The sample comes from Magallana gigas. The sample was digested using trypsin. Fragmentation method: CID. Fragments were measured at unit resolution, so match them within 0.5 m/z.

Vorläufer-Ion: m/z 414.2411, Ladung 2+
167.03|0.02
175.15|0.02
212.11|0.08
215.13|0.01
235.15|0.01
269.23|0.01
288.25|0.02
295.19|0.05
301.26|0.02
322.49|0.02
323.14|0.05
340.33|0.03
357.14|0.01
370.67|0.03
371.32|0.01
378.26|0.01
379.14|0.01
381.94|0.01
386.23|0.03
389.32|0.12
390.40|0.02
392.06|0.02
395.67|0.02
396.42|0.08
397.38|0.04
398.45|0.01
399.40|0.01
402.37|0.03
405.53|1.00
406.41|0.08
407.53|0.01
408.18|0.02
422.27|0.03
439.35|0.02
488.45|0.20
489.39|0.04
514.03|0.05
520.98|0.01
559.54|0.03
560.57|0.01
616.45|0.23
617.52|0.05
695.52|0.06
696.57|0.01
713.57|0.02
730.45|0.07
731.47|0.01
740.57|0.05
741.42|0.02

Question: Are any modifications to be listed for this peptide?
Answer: The answer is no.

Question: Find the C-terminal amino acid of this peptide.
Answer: Arginine [R].

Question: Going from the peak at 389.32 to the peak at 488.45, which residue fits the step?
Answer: The interval measures 99.13 and matches valine (V), residue mass 99.07.

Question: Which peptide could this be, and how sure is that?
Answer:
- PNGAVTLR - almost certain, 99%

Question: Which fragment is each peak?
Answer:
  175.15 y1
  288.25 y2
  389.32 y3
  488.45 y4
  559.54 y5
  616.45 y6
  730.45 y7
  212.11 b2
  340.33 b4
  439.35 b5
  323.14 b4-NH3
  422.27 b5-NH3
  405.53 parent-H2O++
  390.40 y3 iso1
  489.39 y4 iso1
  560.57 y5 iso1
  617.52 y6 iso1
  731.47 y7 iso1

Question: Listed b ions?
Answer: b2, b4 and b5.

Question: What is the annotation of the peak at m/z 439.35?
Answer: The identity of the m/z 439.35 peak is b5: the first 5 residues (PNGAV), charge 1+.